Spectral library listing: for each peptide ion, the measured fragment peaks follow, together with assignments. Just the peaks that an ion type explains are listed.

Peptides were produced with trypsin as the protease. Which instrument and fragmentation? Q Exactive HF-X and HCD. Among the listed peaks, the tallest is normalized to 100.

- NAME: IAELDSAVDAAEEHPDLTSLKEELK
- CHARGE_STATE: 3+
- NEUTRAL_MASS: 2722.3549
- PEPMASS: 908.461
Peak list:
258.144 <29> SAV internal
314.172 <81> b3
542.280 <15> b5
834.420 <14> y14++
905.459 <45> y16++
962.975 <60> y17++
1012.527 <50> y18++
1048.027 <29> y19++
1048.534 <44> y19++ isotope
1091.544 <81> y20++
1140.037 <16> y21-H2O++
1149.066 <100> y21++
1205.606 <55> y22++
1261.110 <18> y23-H2O++
1270.117 <43> y23++
1272.702 <68> y11
1305.625 <36> y24++
1409.746 <24> y12
Confidence in the match: 99%

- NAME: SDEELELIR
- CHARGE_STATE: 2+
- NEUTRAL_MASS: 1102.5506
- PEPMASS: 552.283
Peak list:
84.045 <12> imm. E-H2O
86.097 <100> imm. L/I
88.040 <6> imm. D
102.055 <17> imm. E
175.071 <22> a2
175.118 <33> y1
203.065 <40> b2
288.202 <10> y2
332.108 <12> b3
401.289 <14> y3
461.151 <7> b4
530.328 <32> y4
643.412 <37> y5
772.457 <26> y6
883.489 <5> y7-H2O
901.496 <23> y7
Confidence in the match: 99%

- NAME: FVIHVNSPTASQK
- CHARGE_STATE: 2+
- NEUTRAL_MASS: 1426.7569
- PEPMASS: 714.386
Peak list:
101.072 <27> imm. Q
110.071 <87> imm. H
120.081 <49> imm. F
129.102 <100> y1-H2O
130.086 <37> y1-NH3
147.113 <88> y1
219.150 <49> a2
247.144 <44> b2
258.145 <29> y2-NH3
469.290 <29> a4
497.285 <47> b4
534.775 <93> y10++
591.312 <35> y11++
631.336 <48> y6
718.367 <19> y7
832.411 <66> y8
931.494 <70> y9
1050.539 <34> y10-H2O
1068.549 <69> y10
Confidence in the match: 99%

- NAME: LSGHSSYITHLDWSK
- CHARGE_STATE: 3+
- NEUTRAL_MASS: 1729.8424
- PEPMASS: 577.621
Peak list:
129.102 <100> y1-H2O
130.086 <33> y1-NH3
136.076 <51> imm. Y
147.113 <49> y1
159.091 <33> imm. W
173.128 <26> a2
201.123 <99> b2
234.145 <12> y2
240.134 <12> b3-H2O
282.120 <10> SGH internal
393.199 <13> y6++
420.223 <15> y3
535.248 <11> y4
539.925 <14> y14+++
648.332 <20> y5
656.316 <9> b12++
668.832 <12> y11++
785.386 <11> y6
809.383 <18> y14++
886.433 <19> y7
928.450 <10> b9-H2O
Confidence in the match: 99%